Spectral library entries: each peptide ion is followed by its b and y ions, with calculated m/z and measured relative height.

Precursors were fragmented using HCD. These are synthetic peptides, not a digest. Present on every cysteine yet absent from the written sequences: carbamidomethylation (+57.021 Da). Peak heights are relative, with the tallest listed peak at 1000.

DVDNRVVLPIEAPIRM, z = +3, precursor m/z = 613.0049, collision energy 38
mz: 215.1026 | rel: 80 | assignment: b2
mz: 258.6518 | rel: 110 | assignment: y4²⁺
mz: 300.6404 | rel: 50 | assignment: b5²⁺
mz: 306.1594 | rel: 50 | assignment: y2
mz: 350.1747 | rel: 60 | assignment: b6²⁺
mz: 399.7089 | rel: 30 | assignment: b7²⁺
mz: 419.2435 | rel: 50 | assignment: y3
mz: 463.7600 | rel: 120 | assignment: y8²⁺
mz: 504.7773 | rel: 60 | assignment: b9²⁺
mz: 516.2963 | rel: 500 | assignment: y4
mz: 587.3334 | rel: 630 | assignment: y5
mz: 600.2736 | rel: 270 | assignment: b5
mz: 699.3420 | rel: 380 | assignment: b6
mz: 716.3760 | rel: 1000 | assignment: y6
mz: 754.4425 | rel: 60 | assignment: y13²⁺
mz: 798.4105 | rel: 620 | assignment: b7
mz: 811.9560 | rel: 80 | assignment: y14²⁺
mz: 829.4600 | rel: 290 | assignment: y7
mz: 911.4945 | rel: 750 | assignment: b8
mz: 926.5128 | rel: 620 | assignment: y8
mz: 1039.5969 | rel: 40 | assignment: y9
mz: 1121.6313 | rel: 30 | assignment: b10
mz: 1250.6740 | rel: 20 | assignment: b11

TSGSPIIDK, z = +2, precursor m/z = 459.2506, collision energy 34
mz: 147.1128 | rel: 400 | assignment: y1
mz: 189.0870 | rel: 550 | assignment: b2
mz: 246.1084 | rel: 70 | assignment: b3
mz: 262.1397 | rel: 570 | assignment: y2
mz: 293.1840 | rel: 220 | assignment: y5²⁺
mz: 333.1405 | rel: 50 | assignment: b4
mz: 336.7000 | rel: 30 | assignment: y6²⁺
mz: 375.2238 | rel: 830 | assignment: y3
mz: 430.1932 | rel: 20 | assignment: b5
mz: 488.3079 | rel: 120 | assignment: y4
mz: 543.2773 | rel: 30 | assignment: b6
mz: 585.3607 | rel: 1000 | assignment: y5
mz: 672.3926 | rel: 220 | assignment: y6
mz: 729.4141 | rel: 900 | assignment: y7
mz: 816.4462 | rel: 510 | assignment: y8

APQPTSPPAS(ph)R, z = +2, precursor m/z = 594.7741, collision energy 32
mz: 169.0972 | rel: 790 | assignment: b2
mz: 175.1190 | rel: 270 | assignment: y1
mz: 297.1557 | rel: 1000 | assignment: b3
mz: 394.2085 | rel: 100 | assignment: b4
mz: 446.6999 | rel: 130 | assignment: y8²⁺
mz: 495.2562 | rel: 60 | assignment: b5
mz: 582.2882 | rel: 230 | assignment: b6
mz: 607.2599 | rel: 490 | assignment: y5
mz: 694.2920 | rel: 120 | assignment: y6
mz: 776.3937 | rel: 370 | assignment: b8
mz: 892.3924 | rel: 930 | assignment: y8

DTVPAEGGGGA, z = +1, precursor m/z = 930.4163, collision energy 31
mz: 147.0764 | rel: 10 | assignment: y2
mz: 217.0819 | rel: 10 | assignment: b2
mz: 316.1503 | rel: 20 | assignment: b3
mz: 318.1408 | rel: 40 | assignment: y5
mz: 413.2031 | rel: 10 | assignment: b4
mz: 447.1834 | rel: 90 | assignment: y6
mz: 518.2205 | rel: 50 | assignment: y7
mz: 615.2733 | rel: 1000 | assignment: y8
mz: 714.3417 | rel: 40 | assignment: y9

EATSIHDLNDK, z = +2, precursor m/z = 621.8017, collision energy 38
mz: 147.1128 | rel: 380 | assignment: y1
mz: 201.0870 | rel: 410 | assignment: b2
mz: 262.1397 | rel: 470 | assignment: y2
mz: 302.1347 | rel: 90 | assignment: b3
mz: 371.1799 | rel: 350 | assignment: y6²⁺
mz: 376.1827 | rel: 310 | assignment: y3
mz: 389.1667 | rel: 50 | assignment: b4
mz: 427.7220 | rel: 100 | assignment: y7²⁺
mz: 471.2380 | rel: 100 | assignment: y8²⁺
mz: 489.2667 | rel: 540 | assignment: y4
mz: 521.7618 | rel: 120 | assignment: y9²⁺
mz: 557.2804 | rel: 40 | assignment: y10²⁺
mz: 604.2937 | rel: 680 | assignment: y5
mz: 639.3097 | rel: 40 | assignment: b6
mz: 741.3526 | rel: 1000 | assignment: y6
mz: 754.3366 | rel: 80 | assignment: b7
mz: 854.4366 | rel: 170 | assignment: y7
mz: 867.4207 | rel: 10 | assignment: b8
mz: 941.4687 | rel: 240 | assignment: y8
mz: 1042.5164 | rel: 150 | assignment: y9
mz: 1096.4906 | rel: 30 | assignment: b10
mz: 1113.5535 | rel: 10 | assignment: y10

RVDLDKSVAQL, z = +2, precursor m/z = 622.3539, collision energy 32
mz: 132.1019 | rel: 50 | assignment: y1
mz: 256.1768 | rel: 60 | assignment: b2
mz: 260.1605 | rel: 370 | assignment: y2
mz: 331.1976 | rel: 190 | assignment: y3
mz: 364.2085 | rel: 20 | assignment: b6²⁺
mz: 371.2037 | rel: 370 | assignment: b3
mz: 407.7245 | rel: 130 | assignment: b7²⁺
mz: 430.2660 | rel: 20 | assignment: y4
mz: 457.2587 | rel: 210 | assignment: b8²⁺
mz: 484.2878 | rel: 210 | assignment: b4
mz: 492.7773 | rel: 130 | assignment: b9²⁺
mz: 556.8066 | rel: 560 | assignment: b10²⁺
mz: 599.3148 | rel: 880 | assignment: b5
mz: 645.3930 | rel: 90 | assignment: y6
mz: 727.4097 | rel: 450 | assignment: b6
mz: 760.4199 | rel: 30 | assignment: y7
mz: 814.4418 | rel: 280 | assignment: b7
mz: 873.5040 | rel: 70 | assignment: y8
mz: 913.5101 | rel: 690 | assignment: b8
mz: 984.5472 | rel: 1000 | assignment: b9

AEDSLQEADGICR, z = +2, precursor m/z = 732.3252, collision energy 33
mz: 175.1190 | rel: 130 | assignment: y1
mz: 201.0870 | rel: 460 | assignment: b2
mz: 316.1139 | rel: 250 | assignment: b3
mz: 335.1496 | rel: 230 | assignment: y2
mz: 403.1460 | rel: 240 | assignment: b4
mz: 448.2337 | rel: 40 | assignment: y3
mz: 474.7138 | rel: 10 | assignment: y8²⁺
mz: 505.2551 | rel: 970 | assignment: y4
mz: 516.2300 | rel: 90 | assignment: b5
mz: 620.2820 | rel: 360 | assignment: y5
mz: 644.2886 | rel: 30 | assignment: b6
mz: 691.3192 | rel: 710 | assignment: y6
mz: 773.3312 | rel: 30 | assignment: b7
mz: 820.3618 | rel: 950 | assignment: y7
mz: 948.4203 | rel: 1000 | assignment: y8
mz: 1061.5044 | rel: 270 | assignment: y9
mz: 1148.5365 | rel: 190 | assignment: y10
mz: 1263.5634 | rel: 230 | assignment: y11

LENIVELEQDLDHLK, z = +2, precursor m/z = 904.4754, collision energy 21
mz: 357.1768 | rel: 500 | assignment: b3
mz: 470.2609 | rel: 500 | assignment: b4
mz: 569.3293 | rel: 500 | assignment: b5
mz: 783.4121 | rel: 500 | assignment: y13²⁺
mz: 1110.5790 | rel: 500 | assignment: y9
mz: 1239.6216 | rel: 1000 | assignment: y10
mz: 1338.6899 | rel: 1000 | assignment: y11

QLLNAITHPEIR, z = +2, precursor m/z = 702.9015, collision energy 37
mz: 175.1190 | rel: 310 | assignment: y1
mz: 242.1499 | rel: 510 | assignment: b2
mz: 288.2030 | rel: 670 | assignment: y2
mz: 355.2340 | rel: 230 | assignment: b3
mz: 376.7061 | rel: 40 | assignment: y6²⁺
mz: 417.2456 | rel: 60 | assignment: y3
mz: 468.7667 | rel: 50 | assignment: y8²⁺
mz: 469.2769 | rel: 60 | assignment: b4
mz: 514.2984 | rel: 1000 | assignment: y4
mz: 525.7881 | rel: 50 | assignment: y9²⁺
mz: 540.3140 | rel: 40 | assignment: b5
mz: 582.3302 | rel: 20 | assignment: y10²⁺
mz: 651.3573 | rel: 500 | assignment: y5
mz: 752.4050 | rel: 940 | assignment: y6
mz: 865.4890 | rel: 590 | assignment: y7
mz: 936.5261 | rel: 490 | assignment: y8
mz: 1050.5691 | rel: 730 | assignment: y9
mz: 1163.6531 | rel: 580 | assignment: y10
mz: 1276.7372 | rel: 20 | assignment: y11

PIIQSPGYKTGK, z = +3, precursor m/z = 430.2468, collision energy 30
mz: 147.1128 | rel: 90 | assignment: y1
mz: 204.1343 | rel: 110 | assignment: y2
mz: 211.1441 | rel: 670 | assignment: b2
mz: 298.6738 | rel: 30 | assignment: y5²⁺
mz: 305.1819 | rel: 280 | assignment: y3
mz: 324.2282 | rel: 210 | assignment: b3
mz: 375.7109 | rel: 580 | assignment: y7²⁺
mz: 419.2269 | rel: 150 | assignment: y8²⁺
mz: 433.2769 | rel: 240 | assignment: y4
mz: 452.2867 | rel: 220 | assignment: b4
mz: 483.2562 | rel: 90 | assignment: y9²⁺
mz: 539.3188 | rel: 190 | assignment: b5
mz: 539.7982 | rel: 180 | assignment: y10²⁺
mz: 596.3402 | rel: 260 | assignment: y5
mz: 653.3617 | rel: 550 | assignment: y6
mz: 693.3930 | rel: 40 | assignment: b7
mz: 750.4145 | rel: 1000 | assignment: y7
mz: 837.4465 | rel: 770 | assignment: y8
mz: 965.5051 | rel: 110 | assignment: y9

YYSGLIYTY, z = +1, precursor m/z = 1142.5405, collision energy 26
mz: 182.0812 | rel: 10 | assignment: y1
mz: 283.1288 | rel: 170 | assignment: y2
mz: 327.1339 | rel: 110 | assignment: b2
mz: 414.1660 | rel: 60 | assignment: b3
mz: 446.1922 | rel: 130 | assignment: y3
mz: 471.1874 | rel: 120 | assignment: b4
mz: 559.2762 | rel: 60 | assignment: y4
mz: 584.2715 | rel: 1000 | assignment: b5
mz: 697.3555 | rel: 790 | assignment: b6
mz: 816.4138 | rel: 40 | assignment: y7
mz: 860.4189 | rel: 210 | assignment: b7
mz: 961.4666 | rel: 120 | assignment: b8

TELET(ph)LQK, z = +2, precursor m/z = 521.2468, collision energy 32
mz: 147.1128 | rel: 250 | assignment: y1
mz: 231.0975 | rel: 1000 | assignment: b2
mz: 275.1714 | rel: 190 | assignment: y2
mz: 344.1816 | rel: 80 | assignment: b3
mz: 388.2554 | rel: 140 | assignment: y3
mz: 569.2695 | rel: 80 | assignment: y4
mz: 698.3121 | rel: 120 | assignment: y5
mz: 811.3961 | rel: 680 | assignment: y6
mz: 940.4387 | rel: 80 | assignment: y7

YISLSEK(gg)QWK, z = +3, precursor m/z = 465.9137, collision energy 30
mz: 147.1128 | rel: 390 | assignment: y1
mz: 277.1547 | rel: 280 | assignment: b2
mz: 333.1921 | rel: 290 | assignment: y2
mz: 352.1979 | rel: 60 | assignment: y4²⁺
mz: 364.1867 | rel: 110 | assignment: b3
mz: 460.2352 | rel: 210 | assignment: y6²⁺
mz: 461.2507 | rel: 150 | assignment: y3
mz: 516.7773 | rel: 170 | assignment: y7²⁺
mz: 532.2745 | rel: 80 | assignment: b8²⁺
mz: 560.2933 | rel: 210 | assignment: y8²⁺
mz: 703.3886 | rel: 410 | assignment: y4
mz: 832.4312 | rel: 180 | assignment: y5
mz: 919.4632 | rel: 1000 | assignment: y6
mz: 1032.5472 | rel: 70 | assignment: y7